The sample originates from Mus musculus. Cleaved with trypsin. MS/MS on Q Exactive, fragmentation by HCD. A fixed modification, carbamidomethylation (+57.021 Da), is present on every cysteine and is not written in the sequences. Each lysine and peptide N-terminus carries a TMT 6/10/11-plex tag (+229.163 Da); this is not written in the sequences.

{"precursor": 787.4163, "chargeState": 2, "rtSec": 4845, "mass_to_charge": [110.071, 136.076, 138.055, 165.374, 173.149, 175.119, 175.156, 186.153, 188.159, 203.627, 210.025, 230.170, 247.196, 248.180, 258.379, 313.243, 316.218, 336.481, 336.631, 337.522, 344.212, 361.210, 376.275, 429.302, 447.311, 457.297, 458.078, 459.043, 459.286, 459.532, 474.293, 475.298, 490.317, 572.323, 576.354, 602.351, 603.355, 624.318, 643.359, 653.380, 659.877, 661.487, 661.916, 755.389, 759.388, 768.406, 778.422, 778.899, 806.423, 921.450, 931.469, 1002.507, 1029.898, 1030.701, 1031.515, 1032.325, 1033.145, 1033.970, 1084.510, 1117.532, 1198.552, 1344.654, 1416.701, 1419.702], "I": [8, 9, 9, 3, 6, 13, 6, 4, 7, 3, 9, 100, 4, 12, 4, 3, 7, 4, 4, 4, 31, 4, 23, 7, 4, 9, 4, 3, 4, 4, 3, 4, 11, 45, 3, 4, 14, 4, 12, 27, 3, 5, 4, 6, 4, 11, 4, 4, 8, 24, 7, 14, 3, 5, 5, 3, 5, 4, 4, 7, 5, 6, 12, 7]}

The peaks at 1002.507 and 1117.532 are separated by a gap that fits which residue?
The peaks are 115.025 apart, matching aspartate (D) with residue mass 115.027.

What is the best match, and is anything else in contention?
NLDAYDYNK
How sure: near certain, 99%

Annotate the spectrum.
| m/z | ion |
|---|---|
| 136.076 | imm(Y) |
| 230.170 | tag ion |
| 316.218 | a(1) |
| 344.212 | b(1) |
| 376.275 | y(1) |
| 429.302 | a(2) |
| 457.297 | b(2) |
| 490.317 | y(2) |
| 572.323 | b(3) |
| 643.359 | b(4) |
| 653.380 | y(3) |
| 768.406 | y(4) |
| 778.899 | prec-NH3++ |
| 806.423 | b(5) |
| 921.450 | b(6) |
| 931.469 | y(5) |
| 1002.507 | y(6) |
| 1084.510 | b(7) |
| 1117.532 | y(7) |
| 1198.552 | b(8) |

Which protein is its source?
tRNA endonuclease ANKZF1 (Ankzf1, Q80UU1), residues 613 to 621.

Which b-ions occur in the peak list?
b1, b2, b3, b4, b5, b6, b7 and b8.